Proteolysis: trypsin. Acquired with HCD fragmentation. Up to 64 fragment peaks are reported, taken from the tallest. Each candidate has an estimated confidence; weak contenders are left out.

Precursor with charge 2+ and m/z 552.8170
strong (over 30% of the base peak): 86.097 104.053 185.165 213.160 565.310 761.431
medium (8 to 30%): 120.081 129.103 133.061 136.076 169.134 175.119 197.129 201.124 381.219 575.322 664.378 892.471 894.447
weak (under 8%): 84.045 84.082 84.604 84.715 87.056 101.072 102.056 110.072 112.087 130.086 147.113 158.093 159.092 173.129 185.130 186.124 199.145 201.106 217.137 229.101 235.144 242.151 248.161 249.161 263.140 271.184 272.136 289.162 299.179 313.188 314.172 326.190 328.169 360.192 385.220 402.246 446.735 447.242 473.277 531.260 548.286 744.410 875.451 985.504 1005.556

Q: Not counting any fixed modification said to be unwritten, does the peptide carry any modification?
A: No, none to report.

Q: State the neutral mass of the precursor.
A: Mass (neutral) 1103.619 Da, computed as (m/z − 1.00728) × 2.

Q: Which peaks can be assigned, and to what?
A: 761.43 = y(6), 185.17 = a(2), 213.16 = b(2), 86.10 = imm. L/I, 104.05 = imm. M, 565.31 = y(4), 169.13 = internal PV-CO, 381.22 = y(6)++, 892.47 = y(7), 664.38 = y(5), 197.13 = internal PV, 136.08 = imm. Y, 175.12 = y(1), 402.25 = y(3), 360.19 = internal PVY, 328.17 = internal MPV, 272.14 = y(2)-NH3, 744.41 = y(6)-NH3, 1005.56 = y(8), 87.06 = imm. N, 229.10 = internal MP, 289.16 = y(2), 446.74 = y(7)++, 201.11 = internal MP-CO, 548.29 = y(4)-NH3, 235.14 = internal VY-CO, 473.28 = internal PVYL, 875.45 = y(7)-NH3, 112.09 = imm. R-NH3, 385.22 = y(3)-NH3, 158.09 = y(1)-NH3, 263.14 = internal VY, 326.19 = b(3)-H2O

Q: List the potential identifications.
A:
- VLMPVYLNR - 0.99

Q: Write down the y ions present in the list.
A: y1, y2, y3, y4, y5, y6, y7 and y8.